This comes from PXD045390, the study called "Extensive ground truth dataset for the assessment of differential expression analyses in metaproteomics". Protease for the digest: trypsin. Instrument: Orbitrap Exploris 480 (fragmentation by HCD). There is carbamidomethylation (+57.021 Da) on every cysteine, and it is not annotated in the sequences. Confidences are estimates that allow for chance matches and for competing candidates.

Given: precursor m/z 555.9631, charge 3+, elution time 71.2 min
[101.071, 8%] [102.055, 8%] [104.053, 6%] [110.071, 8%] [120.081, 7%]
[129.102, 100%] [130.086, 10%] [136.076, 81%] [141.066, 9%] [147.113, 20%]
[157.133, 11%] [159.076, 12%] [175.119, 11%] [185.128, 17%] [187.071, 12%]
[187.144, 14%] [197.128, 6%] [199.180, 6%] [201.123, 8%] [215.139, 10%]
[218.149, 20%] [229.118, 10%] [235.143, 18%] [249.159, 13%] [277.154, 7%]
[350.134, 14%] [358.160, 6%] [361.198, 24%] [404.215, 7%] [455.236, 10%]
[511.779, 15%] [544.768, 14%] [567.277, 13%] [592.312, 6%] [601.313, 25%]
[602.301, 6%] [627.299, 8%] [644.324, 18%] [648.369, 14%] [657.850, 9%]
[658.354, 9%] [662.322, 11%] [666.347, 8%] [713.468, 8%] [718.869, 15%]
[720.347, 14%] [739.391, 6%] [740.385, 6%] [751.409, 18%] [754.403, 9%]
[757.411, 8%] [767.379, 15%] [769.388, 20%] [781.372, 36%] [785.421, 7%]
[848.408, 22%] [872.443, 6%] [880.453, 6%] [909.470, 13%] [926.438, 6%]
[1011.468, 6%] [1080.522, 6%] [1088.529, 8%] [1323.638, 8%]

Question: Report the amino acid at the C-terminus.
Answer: Lysine, written K.

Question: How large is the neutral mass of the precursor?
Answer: 1664.867 Da. Working: subtract the proton mass 1.00728 from the m/z, then multiply by 3.

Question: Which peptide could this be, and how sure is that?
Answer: KTIADDIKDVYGEAK
Confidence in the match: 99%

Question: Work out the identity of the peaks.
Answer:
102.055	E immonium
129.102	y1-H2O
130.086	y1-NH3
136.076	Y immonium
147.113	y1
201.123	y2-NH3
218.149	y2
404.215	y4
455.236	y8 2+
511.779	y9 2+
567.277	y5
627.299	b6-NH3
644.324	b6
662.322	y12 2+
666.347	y6
718.869	y13 2+
739.391	b7-H2O
740.385	b7-NH3
757.411	b7
769.388	y14 2+
781.372	y7
909.470	y8
1323.638	y12
Probably mixed in: ADYLIDTSHSIATTR, charge 3, m/z 555.28; its peaks: y1 175.119, b2 187.071, b3 350.134, y6 648.369, y7 785.421, y10 1088.529